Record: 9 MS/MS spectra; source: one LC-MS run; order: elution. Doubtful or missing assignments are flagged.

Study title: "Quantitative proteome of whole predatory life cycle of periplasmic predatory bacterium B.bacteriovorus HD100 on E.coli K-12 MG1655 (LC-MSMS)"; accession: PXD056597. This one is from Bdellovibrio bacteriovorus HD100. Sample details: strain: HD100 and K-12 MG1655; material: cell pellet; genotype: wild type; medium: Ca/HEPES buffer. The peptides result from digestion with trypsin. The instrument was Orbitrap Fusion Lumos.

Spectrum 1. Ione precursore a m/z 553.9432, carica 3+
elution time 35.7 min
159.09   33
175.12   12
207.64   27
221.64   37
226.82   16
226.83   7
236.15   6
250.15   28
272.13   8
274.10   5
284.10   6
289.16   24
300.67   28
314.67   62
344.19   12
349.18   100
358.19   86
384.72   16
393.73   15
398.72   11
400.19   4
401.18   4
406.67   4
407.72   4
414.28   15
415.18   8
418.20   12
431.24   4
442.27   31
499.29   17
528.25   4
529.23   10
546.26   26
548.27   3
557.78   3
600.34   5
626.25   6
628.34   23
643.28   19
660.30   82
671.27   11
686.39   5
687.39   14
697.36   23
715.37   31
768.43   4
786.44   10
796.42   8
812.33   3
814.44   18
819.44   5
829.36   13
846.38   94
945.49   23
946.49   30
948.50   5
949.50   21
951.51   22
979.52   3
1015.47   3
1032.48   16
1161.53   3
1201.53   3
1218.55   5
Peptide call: [TMTpro]-HGESVWNQENR - very strong
Mods: a TMTpro tag on the N-terminus | Bonds covered: 10 of 10 | Measured neutral mass: 1658.808 Da | Order not shown by the fragments: none
Assigned peaks:
y1 175.12
y2 289.16
y3 418.20
y4 546.26
y5 660.30
y6 846.38
y8 1032.48
y9 1161.53
y10 1218.55
b1 442.27
b1²⁺ 221.64
b2 499.29
b2²⁺ 250.15
b3 628.34
b3²⁺ 314.67
b4 715.37
b4²⁺ 358.19
b5 814.44
b5²⁺ 407.72
b7²⁺ 557.78
y2-NH3 272.13
y3-H2O 400.19
y3-NH3 401.18
y4-H2O 528.25
y4-NH3 529.23
y5-NH3 643.28
y6-NH3 829.36
y6-NH3²⁺ 415.18
y8-NH3 1015.47
y10-NH3 1201.53
b4-H2O 697.36
b4-H2O²⁺ 349.18
b5-H2O 796.42
b5-H2O²⁺ 398.72
a1 414.28
a3 600.34
a5 786.44
precursor-NH3³⁺ 548.27
internal GES 274.10
Imm-W 159.09

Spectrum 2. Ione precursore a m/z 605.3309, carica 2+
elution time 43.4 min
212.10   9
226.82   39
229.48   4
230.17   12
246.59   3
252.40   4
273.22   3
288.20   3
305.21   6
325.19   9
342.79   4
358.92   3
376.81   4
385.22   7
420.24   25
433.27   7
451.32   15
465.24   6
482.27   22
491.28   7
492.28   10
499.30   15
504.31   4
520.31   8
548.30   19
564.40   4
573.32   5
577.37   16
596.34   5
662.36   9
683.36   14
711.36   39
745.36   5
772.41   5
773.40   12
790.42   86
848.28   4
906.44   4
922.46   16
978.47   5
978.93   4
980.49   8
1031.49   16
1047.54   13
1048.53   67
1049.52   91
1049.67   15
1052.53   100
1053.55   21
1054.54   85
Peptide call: [TMTpro]-DQYPNLR - strong
Mods: a TMTpro tag on the N-terminus | Bonds covered: 4 of 6 | Measured neutral mass: 1208.647 Da | Order not shown by the fragments: P4-N5, L6-R7
Assigned peaks:
y2 288.20
y4 499.30
y5 662.36
y6 790.42
b1 420.24
b2 548.30
b3 711.36
b5 922.46
y3-NH3 385.22
y4-NH3 482.27
y6-NH3 773.40
a2 520.31
a3 683.36
internal PNL 325.19
intact tag 305.21

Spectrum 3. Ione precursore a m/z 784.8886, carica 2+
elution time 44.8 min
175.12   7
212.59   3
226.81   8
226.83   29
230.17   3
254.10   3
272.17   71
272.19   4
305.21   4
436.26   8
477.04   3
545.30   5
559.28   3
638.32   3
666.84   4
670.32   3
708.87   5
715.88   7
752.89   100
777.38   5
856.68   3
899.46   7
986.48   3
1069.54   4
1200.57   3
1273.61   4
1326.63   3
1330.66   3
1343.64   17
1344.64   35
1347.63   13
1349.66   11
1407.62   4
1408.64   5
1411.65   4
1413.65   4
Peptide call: [TMTpro]-MM[Oxidation]SPQEQLER - moderate; [TMTpro]-M[Oxidation]MSPQEQLER - very weak
The site of the modification is ambiguous.
Measured neutral mass: 1567.763 Da
Assigned peaks (best match):
y1 175.12
y4 545.30
y7 899.46
y8 986.48
b1 436.26
b3 670.32
b9-CH4SO 1330.66
precursor-CH4SO²⁺ 752.89
intact tag 305.21

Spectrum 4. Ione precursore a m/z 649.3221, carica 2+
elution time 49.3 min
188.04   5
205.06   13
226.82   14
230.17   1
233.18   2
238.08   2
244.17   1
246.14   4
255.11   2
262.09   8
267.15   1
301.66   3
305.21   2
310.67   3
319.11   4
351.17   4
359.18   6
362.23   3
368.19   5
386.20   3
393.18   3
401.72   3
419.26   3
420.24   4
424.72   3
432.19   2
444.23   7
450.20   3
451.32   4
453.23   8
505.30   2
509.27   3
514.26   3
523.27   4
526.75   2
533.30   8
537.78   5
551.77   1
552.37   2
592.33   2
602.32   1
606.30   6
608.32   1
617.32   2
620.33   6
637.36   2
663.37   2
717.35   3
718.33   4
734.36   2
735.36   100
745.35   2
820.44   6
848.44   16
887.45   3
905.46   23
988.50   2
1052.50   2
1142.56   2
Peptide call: [TMTpro]-GGNSDIGM[Oxidation]GGI - very strong
Mods: a TMTpro tag on the N-terminus and oxidation on M8 | Bonds covered: 8 of 10 | Measured neutral mass: 1296.630 Da | Order not shown by the fragments: G9-I11
Assigned peaks:
y3 246.14
y4 393.18
y5 450.20
b1 362.23
b2 419.26
b3 533.30
b4 620.33
b5 735.36
b6 848.44
b7 905.46
b8 1052.50
y5-CH4SO 386.20
b4-H2O 602.32
b5-H2O 717.35
b5-NH3 718.33
b7-H2O 887.45
b8-CH4SO 988.50
a3 505.30
a4 592.33
a6 820.44
precursor-CH4SO²⁺ 617.32
internal GM[Oxidation] 205.06
internal GM[Oxidation]G 262.09
internal GM[Oxidation]GG 319.11
intact tag 305.21

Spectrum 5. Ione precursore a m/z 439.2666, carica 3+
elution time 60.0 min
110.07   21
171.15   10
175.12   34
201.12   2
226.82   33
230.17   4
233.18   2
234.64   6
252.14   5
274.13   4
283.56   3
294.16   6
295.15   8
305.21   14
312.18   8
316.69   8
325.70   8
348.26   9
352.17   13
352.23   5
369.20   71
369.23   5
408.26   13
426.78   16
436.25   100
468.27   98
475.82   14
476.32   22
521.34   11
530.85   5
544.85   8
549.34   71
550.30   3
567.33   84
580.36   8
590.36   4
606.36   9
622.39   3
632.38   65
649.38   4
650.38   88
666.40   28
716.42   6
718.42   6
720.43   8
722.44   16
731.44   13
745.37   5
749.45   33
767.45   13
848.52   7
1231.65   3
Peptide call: [TMTpro]-MITVVVGHR - very strong
Mods: a TMTpro tag on the N-terminus | Bonds covered: 8 of 8 | Measured neutral mass: 1314.778 Da | Order not shown by the fragments: none
Assigned peaks:
y1 175.12
y2 312.18
y3 369.20
y4 468.27
y4²⁺ 234.64
y5 567.33
y6 666.40
y7 767.45
b1 436.25
b2 549.34
b3 650.38
b4 749.45
b5 848.52
y2-NH3 295.15
y3-NH3 352.17
y6-NH3 649.38
b3-H2O 632.38
b4-H2O 731.44
a1 408.26
a2 521.34
a3 622.39
internal TV 201.12
internal VGH 294.16
Imm-H 110.07
intact tag 305.21

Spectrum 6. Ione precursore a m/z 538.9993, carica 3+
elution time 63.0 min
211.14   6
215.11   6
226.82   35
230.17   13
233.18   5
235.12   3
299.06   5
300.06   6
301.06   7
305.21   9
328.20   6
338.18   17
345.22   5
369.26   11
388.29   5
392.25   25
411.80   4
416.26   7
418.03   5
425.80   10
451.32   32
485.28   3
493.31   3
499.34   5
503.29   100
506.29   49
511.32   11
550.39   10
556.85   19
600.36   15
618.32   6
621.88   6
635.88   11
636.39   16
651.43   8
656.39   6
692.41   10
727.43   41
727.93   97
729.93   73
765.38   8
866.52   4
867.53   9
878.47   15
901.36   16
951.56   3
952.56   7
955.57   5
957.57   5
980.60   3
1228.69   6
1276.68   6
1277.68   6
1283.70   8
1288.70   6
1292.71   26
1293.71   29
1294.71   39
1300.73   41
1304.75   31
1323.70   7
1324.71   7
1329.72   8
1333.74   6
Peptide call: [TMTpro]-K[TMTpro]IFDSALGR - very strong
Mods: a TMTpro tag on the N-terminus and a TMTpro tag on K1 | Bonds covered: 6 of 8 | Measured neutral mass: 1613.976 Da | Order not shown by the fragments: L7-R9
Assigned peaks:
y3 345.22
y4 416.26
y5 503.29
y6 618.32
y7 765.38
y8 878.47
b1²⁺ 369.26
b2²⁺ 425.80
b3²⁺ 499.34
b4²⁺ 556.85
b5²⁺ 600.36
b6²⁺ 635.88
y2-NH3 215.11
y3-NH3 328.20
y5-H2O 485.28
intact tag 305.21
b6²⁺ iso1 636.39

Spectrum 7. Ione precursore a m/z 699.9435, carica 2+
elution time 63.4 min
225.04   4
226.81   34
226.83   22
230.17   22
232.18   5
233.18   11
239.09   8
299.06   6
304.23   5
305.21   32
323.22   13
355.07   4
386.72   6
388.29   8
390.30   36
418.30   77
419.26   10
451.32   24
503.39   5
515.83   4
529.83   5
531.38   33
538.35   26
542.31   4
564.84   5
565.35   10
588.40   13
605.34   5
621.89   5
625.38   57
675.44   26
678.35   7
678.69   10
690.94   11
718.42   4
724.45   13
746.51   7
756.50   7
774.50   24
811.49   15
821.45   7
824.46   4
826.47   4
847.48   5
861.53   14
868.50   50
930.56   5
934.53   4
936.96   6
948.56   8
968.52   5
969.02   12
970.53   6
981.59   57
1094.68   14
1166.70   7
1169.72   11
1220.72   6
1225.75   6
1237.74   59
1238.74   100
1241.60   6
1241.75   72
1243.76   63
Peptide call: [TMTpro]-ILGSVSSK[TMTpro] - very strong
Mods: a TMTpro tag on the N-terminus and a TMTpro tag on K8 | Bonds covered: 7 of 7 | Measured neutral mass: 1397.872 Da | Order not shown by the fragments: none
Assigned peaks:
y1 451.32
y2 538.35
y3 625.38
y4 724.45
y5 811.49
y6 868.50
y7 981.59
b1 418.30
b2 531.38
b3 588.40
b4 675.44
b5 774.50
b6 861.53
b7 948.56
b5-H2O 756.50
b7-H2O 930.56
a1 390.30
a2 503.39
a5 746.51
precursor-H2O²⁺ 690.94
intact tag 305.21

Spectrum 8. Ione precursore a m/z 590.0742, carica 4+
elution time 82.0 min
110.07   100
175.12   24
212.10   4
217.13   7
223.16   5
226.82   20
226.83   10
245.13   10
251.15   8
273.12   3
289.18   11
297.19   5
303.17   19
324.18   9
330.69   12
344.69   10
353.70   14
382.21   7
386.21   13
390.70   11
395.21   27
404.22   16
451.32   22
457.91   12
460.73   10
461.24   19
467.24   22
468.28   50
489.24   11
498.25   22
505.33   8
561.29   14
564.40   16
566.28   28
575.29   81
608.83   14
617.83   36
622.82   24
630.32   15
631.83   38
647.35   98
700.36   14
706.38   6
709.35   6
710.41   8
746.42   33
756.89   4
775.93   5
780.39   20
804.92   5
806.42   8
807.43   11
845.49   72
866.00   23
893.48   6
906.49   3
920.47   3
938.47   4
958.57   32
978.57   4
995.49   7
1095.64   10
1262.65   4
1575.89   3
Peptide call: [TMTpro]-YHTTMGPGLHIVVPFIDR - very strong
Mods: a TMTpro tag on the N-terminus | Bonds covered: 13 of 17 | Measured neutral mass: 2356.268 Da | Order not shown by the fragments: P7-G8, P14-D17
Assigned peaks:
y1 175.12
y5 647.35
y5²⁺ 324.18
y6 746.42
y7 845.49
y8 958.57
y9 1095.64
y13²⁺ 710.41
y14²⁺ 775.93
b1 468.28
b2²⁺ 303.17
b3 706.38
b3²⁺ 353.70
b4 807.43
b4²⁺ 404.22
b5 938.47
b6 995.49
b6²⁺ 498.25
b8²⁺ 575.29
b9 1262.65
b9²⁺ 631.83
b10²⁺ 700.36
b10³⁺ 467.24
b11²⁺ 756.89
y2-NH3 273.12
y5-NH3 630.32
b3-H2O²⁺ 344.69
b4-H2O²⁺ 395.21
b5-H2O 920.47
b5-H2O²⁺ 460.73
b6-H2O²⁺ 489.24
b8-H2O²⁺ 566.28
b9-H2O²⁺ 622.82
internal GPG 212.10
internal PF-CO 217.13
internal LH-CO 223.16
internal PF 245.13
internal LH 251.15
Imm-H 110.07

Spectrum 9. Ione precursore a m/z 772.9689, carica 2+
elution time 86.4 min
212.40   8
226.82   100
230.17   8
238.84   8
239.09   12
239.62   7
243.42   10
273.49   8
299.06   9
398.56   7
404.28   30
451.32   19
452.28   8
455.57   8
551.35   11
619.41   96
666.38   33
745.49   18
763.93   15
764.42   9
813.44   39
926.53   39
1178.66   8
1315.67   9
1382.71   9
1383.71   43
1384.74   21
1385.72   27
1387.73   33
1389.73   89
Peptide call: [TMTpro]-VFDFIPAK[TMTpro] - very strong
Mods: a TMTpro tag on the N-terminus and a TMTpro tag on K8 | Bonds covered: 6 of 7 | Measured neutral mass: 1543.923 Da | Order not shown by the fragments: P6-A7
Assigned peaks:
y1 451.32
y3 619.41
b1 404.28
b2 551.35
b3 666.38
b4 813.44
b5 926.53